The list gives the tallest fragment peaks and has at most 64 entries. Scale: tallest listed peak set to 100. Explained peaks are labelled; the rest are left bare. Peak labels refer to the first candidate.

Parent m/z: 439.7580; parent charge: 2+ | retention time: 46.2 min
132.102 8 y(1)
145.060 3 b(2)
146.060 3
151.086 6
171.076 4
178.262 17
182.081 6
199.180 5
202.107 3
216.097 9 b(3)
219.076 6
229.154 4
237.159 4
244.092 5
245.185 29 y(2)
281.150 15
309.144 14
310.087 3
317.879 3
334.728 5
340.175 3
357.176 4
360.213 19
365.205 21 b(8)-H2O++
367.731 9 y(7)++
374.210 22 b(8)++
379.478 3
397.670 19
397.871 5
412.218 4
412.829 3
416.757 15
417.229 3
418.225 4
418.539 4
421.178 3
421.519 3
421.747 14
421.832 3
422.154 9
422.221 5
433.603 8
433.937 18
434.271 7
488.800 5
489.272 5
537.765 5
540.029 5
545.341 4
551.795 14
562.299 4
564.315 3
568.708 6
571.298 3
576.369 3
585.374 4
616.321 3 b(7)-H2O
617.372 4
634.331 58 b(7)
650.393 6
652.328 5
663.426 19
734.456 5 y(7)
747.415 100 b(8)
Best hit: SGAPHAILL
Match confidence: 98%
Precursor mass error: -0.8 ppm
Explained intensity: 43%
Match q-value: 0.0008
Protein: All-trans-retinol 13,14-reductase (RETSAT, Q6NUM9)
Organism: Homo sapiens
Measured neutral mass: 877.501 Da
Order not shown by the fragments: S1-G2, P4-I7

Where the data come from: Species: Homo sapiens. No protease digestion was performed before the peptides were measured. The instrument was Orbitrap Fusion Lumos, and the fragmentation method was CID.